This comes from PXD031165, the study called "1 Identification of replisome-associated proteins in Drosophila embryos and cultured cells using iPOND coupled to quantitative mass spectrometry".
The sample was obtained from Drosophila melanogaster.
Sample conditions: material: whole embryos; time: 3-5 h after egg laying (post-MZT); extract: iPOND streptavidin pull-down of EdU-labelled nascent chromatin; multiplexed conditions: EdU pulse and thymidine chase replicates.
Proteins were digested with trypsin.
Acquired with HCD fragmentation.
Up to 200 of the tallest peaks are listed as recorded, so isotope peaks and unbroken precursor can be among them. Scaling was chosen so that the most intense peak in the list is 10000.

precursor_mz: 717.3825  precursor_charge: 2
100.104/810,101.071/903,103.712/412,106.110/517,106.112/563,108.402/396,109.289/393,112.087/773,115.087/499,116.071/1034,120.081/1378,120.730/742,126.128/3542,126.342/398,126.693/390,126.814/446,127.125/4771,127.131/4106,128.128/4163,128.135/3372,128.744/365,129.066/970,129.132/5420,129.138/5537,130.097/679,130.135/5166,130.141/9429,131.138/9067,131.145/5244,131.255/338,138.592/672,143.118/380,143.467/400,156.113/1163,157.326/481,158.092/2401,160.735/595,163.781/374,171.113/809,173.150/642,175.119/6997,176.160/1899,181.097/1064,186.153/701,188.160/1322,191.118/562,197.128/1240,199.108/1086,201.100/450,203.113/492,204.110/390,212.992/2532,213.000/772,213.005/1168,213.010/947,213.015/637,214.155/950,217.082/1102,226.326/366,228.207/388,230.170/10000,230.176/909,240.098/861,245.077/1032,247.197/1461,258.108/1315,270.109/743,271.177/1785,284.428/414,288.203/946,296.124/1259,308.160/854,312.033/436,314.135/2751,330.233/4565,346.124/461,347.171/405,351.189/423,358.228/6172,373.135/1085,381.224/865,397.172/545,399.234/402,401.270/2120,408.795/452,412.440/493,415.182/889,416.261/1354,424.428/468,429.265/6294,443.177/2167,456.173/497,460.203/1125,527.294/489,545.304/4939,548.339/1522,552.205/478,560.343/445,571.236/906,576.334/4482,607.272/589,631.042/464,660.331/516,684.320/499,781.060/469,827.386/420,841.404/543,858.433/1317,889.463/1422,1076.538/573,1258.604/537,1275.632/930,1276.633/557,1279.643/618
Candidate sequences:
  [+229.1629]-QAFPTDEQIR, probability 99%
PTMs: a TMT 6/10/11-plex tag on the N-terminus
Elemental formula: C60[13C]4H101N16[15N]O20
Calculated mass: 1432.7513 Da
Intensity explained: 75%
Backbone bonds with an ion: 8 of 9
Neutral mass: 1432.750 Da
Ions assigned: 101.071 immonium Q, 112.087 immonium R-NH3, 120.081 immonium F, 126.128 reporter, 127.125 reporter, 127.131 reporter, 128.128 reporter, 128.135 reporter, 129.132 reporter, 129.138 reporter, 130.135 reporter, 130.141 reporter, 131.138 reporter, 131.145 reporter, 158.092 y1-NH3, 171.113 int(PT-CO), 175.119 y1, 181.097 int(PT-H2O), 199.108 int(PT), 217.082 int(TD), 230.170 cleaved tag, 240.098 int(EQ-H2O), 245.077 int(DE), 258.108 int(EQ), 271.177 y2-NH3, 288.203 y2, 296.124 int(PTD-H2O), 314.135 int(PTD), 330.233 a1, 346.124 int(TDE), 358.228 b1, 373.135 int(DEQ), 399.234 y3-NH3, 401.270 a2, 416.261 y3, 429.265 b2, 443.177 int(PTDE), 527.294 y4-H2O, 545.304 y4, 548.339 a3, 571.236 int(PTDEQ), 576.334 b3, 660.331 y5, 684.320 int(PTDEQI), 841.404 y7-NH3, 858.433 y7, 889.463 b6, 1076.538 y9